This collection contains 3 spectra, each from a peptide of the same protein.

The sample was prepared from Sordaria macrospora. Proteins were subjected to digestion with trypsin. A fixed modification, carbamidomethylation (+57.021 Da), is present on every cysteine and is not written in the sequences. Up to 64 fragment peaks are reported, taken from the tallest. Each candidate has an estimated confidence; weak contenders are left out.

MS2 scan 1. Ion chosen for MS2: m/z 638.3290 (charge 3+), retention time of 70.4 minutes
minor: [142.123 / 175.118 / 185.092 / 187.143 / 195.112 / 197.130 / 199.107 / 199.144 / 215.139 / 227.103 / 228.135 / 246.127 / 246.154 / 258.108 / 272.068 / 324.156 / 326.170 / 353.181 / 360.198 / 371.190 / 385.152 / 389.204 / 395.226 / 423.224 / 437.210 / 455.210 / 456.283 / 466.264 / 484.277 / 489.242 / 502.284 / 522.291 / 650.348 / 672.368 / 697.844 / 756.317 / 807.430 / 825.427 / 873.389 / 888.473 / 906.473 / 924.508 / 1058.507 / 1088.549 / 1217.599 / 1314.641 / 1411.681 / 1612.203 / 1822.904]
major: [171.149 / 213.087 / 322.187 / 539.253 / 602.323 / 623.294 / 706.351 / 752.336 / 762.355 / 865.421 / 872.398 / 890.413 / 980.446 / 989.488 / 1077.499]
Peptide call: ITSSLPPEVVQCLENAR
Match confidence: 0.99
Matched peaks:
171.149  int VV-CO
175.118  y1
187.143  a2
195.112  int PP
197.130  b2-H2O
199.107  int PE-CO
199.144  int VV
215.139  b2
227.103  int PE
228.135  int VQ
246.154  y2
324.156  int PPE
326.170  int PEV
360.198  y3
371.190  b4-H2O
389.204  b4
395.226  int SLPP
423.224  int PPEV
484.277  b5-H2O
489.242  y4
502.284  b5
522.291  int PPEVV
602.323  y5
650.348  int PPEVVQ
697.844  y12-NH3++
706.351  y12++
762.355  y6
807.430  b8-H2O
825.427  b8
872.398  y7-H2O
873.389  y7-NH3
890.413  y7
924.508  b9
989.488  y8
1088.549  y9
1217.599  y10
1314.641  y11
1411.681  y12

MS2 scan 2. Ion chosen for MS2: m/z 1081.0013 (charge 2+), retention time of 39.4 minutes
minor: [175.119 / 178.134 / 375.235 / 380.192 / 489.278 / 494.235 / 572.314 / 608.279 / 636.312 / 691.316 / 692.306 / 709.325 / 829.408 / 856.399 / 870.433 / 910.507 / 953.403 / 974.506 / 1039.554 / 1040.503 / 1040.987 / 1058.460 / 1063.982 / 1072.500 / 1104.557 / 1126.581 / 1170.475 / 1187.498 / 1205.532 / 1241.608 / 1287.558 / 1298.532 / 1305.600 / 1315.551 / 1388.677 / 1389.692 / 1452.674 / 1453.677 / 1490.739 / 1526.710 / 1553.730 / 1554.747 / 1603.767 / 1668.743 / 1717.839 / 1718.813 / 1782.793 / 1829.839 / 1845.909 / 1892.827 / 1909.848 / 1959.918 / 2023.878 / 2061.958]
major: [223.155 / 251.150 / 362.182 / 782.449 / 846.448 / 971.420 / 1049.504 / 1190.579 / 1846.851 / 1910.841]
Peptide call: HLENNTFDSEQPLM(ox)NSIR
Match confidence: 0.99
Matched peaks:
175.119  y1
223.155  a2
251.150  b2
362.182  b3-H2O
375.235  y3
380.192  b3
489.278  y4
494.235  b4
572.314  y5-CH4SO
608.279  b5
636.312  y5
691.316  b6-H2O
709.325  b6
782.449  y7-CH4SO
846.448  y7
856.399  b7
910.507  y8-CH4SO
953.403  b8-H2O
971.420  b8
974.506  y8
1039.554  y9-CH4SO
1058.460  b9
1126.581  y10-CH4SO
1170.475  b10-NH3
1187.498  b10
1190.579  y10
1241.608  y11-CH4SO
1287.558  a11
1298.532  b11-NH3
1305.600  y11
1315.551  b11
1388.677  y12-CH4SO
1452.674  y12
1453.677  y12 iso1
1553.730  y13
1603.767  y14-CH4SO
1846.851  y16-CH4SO
1892.827  y16-H2O
1910.841  y16

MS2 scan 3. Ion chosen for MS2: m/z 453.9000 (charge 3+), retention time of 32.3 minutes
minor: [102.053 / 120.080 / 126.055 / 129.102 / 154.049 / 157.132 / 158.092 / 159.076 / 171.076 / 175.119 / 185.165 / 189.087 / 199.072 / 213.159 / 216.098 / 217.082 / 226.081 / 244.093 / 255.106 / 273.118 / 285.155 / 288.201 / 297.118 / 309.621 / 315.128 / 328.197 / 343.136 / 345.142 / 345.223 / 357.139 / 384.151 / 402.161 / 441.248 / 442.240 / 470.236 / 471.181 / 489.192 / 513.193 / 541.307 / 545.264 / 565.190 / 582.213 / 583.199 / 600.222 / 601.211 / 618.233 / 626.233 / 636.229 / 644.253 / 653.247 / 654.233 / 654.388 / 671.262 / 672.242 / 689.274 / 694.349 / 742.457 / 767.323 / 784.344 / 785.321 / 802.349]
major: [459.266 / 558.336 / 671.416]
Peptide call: SEGTNEALVNGIR
Match confidence: 0.99
Matched peaks:
158.092  y1-NH3
159.076  int GT
175.119  y1
185.165  int LV-CO
189.087  a2
199.072  b2-H2O
213.159  int LV
216.098  int TN
217.082  b2
226.081  int NE-H2O
244.093  int NE
255.106  int GTN-H2O
273.118  int GTN
285.155  int NGI
288.201  y2
297.118  int NEA-H2O
315.128  int NEA
328.197  y3-NH3
345.142  int TNE
345.223  y3
357.139  b4-H2O
402.161  int EGTN
442.240  y4-NH3
459.266  y4
471.181  b5-H2O
489.192  b5
541.307  y5-NH3
558.336  y5
600.222  b6-H2O
601.211  b6-NH3
618.233  b6
654.388  y6-NH3
671.262  b7-H2O
671.416  y6
672.242  b7-NH3
689.274  b7
742.457  y7
784.344  b8-H2O
785.321  b8-NH3
802.349  b8

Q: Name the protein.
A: Pyridoxamine 5'-phosphate oxidase N-terminal domain-containing protein (SMACR_01281, A0A8S8ZZQ0).

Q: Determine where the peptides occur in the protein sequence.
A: ITSSLPPEVVQCLENAR (20-36), HLENNTFDSEQPLMNSIR (164-181), SEGTNEALVNGIR (247-259).

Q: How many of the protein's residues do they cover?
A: Sequence coverage: 48/259 residues, 19%.